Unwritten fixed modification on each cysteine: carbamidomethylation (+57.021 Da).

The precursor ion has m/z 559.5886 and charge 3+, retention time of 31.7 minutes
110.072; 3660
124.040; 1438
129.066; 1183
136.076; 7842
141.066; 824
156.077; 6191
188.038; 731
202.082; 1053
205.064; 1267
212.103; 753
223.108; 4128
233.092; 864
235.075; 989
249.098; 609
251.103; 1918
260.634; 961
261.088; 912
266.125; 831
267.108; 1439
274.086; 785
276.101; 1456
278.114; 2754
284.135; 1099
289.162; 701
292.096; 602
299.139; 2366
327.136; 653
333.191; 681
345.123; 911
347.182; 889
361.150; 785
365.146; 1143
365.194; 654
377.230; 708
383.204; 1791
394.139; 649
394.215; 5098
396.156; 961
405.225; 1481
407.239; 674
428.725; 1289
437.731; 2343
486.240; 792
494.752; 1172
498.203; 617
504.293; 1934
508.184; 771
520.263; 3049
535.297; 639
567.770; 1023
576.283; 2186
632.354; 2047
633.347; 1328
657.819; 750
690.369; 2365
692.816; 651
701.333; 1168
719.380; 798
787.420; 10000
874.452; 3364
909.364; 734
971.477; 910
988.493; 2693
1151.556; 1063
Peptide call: AGM(+15.99)SYYNSPGLHVQH
Certainty: confident
Mods: oxidation on M3; Chemical formula: C73H105N21O23S; Calculated mass: 1675.7413 Da; Mass error: +1.6 ppm; Intensity explained: 88%; Protein's organism: Homo sapiens; Observed mass: 1675.744 Da; Order not fixed by the main ion series: A1-G2
Explained peaks: {"110.072": "Imm-H", "129.066": "b2", "136.076": "Imm-Y", "156.077": "y1", "202.082": "int. NS", "205.064": "int. GM(+15.99)", "212.103": "b3-CH4SO", "223.108": "int. SY-CO", "233.092": "int. SY-H2O", "235.075": "int. M(+15.99)S", "251.103": "int. SY", "260.634": "y4++", "266.125": "y2-H2O", "267.108": "y2-NH3", "274.086": "int. GM(+15.99)S-H2O", "276.101": "b3", "278.114": "int. YN", "284.135": "y2", "292.096": "int. GM(+15.99)S", "299.139": "int. YY-CO", "327.136": "int. YY", "345.123": "b4-H2O", "365.146": "int. YNS", "365.194": "y3-H2O", "383.204": "y3", "394.215": "y7++", "405.225": "int. PGLH", "407.239": "int. GLHV", "428.725": "y8-H2O++", "437.731": "y8++", "486.240": "y9-NH3++", "494.752": "y9++", "504.293": "int. PGLHV", "508.184": "b5-H2O", "520.263": "y4", "567.770": "y10-NH3++", "576.283": "y10++", "632.354": "int. PGLHVQ", "633.347": "y5", "657.819": "y11++", "690.369": "y6", "692.816": "y12-NH3++", "701.333": "y12++", "787.420": "y7", "874.452": "y8", "971.477": "y9-NH3", "988.493": "y9", "1151.556": "y10"}

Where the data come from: Species of origin: Homo sapiens. Fragmentation type: HCD.